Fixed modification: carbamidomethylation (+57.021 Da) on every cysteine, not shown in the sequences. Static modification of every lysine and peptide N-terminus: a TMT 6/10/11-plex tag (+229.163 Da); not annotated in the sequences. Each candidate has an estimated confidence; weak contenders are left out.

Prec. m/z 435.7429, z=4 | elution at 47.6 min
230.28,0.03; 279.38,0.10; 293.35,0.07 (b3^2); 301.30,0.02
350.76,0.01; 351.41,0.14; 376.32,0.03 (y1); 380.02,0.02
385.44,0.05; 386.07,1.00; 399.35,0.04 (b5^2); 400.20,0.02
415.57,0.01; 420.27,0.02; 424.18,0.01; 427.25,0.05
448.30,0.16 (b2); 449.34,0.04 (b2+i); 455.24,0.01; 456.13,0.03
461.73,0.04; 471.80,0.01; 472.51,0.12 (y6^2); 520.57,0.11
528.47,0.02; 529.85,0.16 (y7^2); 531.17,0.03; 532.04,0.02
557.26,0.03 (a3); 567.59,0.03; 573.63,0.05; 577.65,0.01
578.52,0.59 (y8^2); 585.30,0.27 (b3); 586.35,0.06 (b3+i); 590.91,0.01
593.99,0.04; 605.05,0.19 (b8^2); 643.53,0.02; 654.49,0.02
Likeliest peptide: AFHPDLEFVGK plus a sodium ion in place of a proton (+21.982 Da), site not determined
Conf.: fairly confident
Source protein: Acyl-CoA 6-desaturase (FADS2, O95864) | Location: 74-84 | Precursor neutral mass: 1738.942 Da

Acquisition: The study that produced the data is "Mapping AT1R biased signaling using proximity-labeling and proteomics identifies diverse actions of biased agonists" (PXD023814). The specimen is from Homo sapiens. Conditions of this sample: material: cells (streptavidin-enriched proximity-labeled proteins); genotype: doxycycline-inducible AT1R-APEX overexpression; extract: biotin-streptavidin enrichment; method: TMT multiplexed labeling, Orbitrap. The protease here was trypsin. Fragmentation was done with CID. Fragment m/z values are accurate only to about 0.5.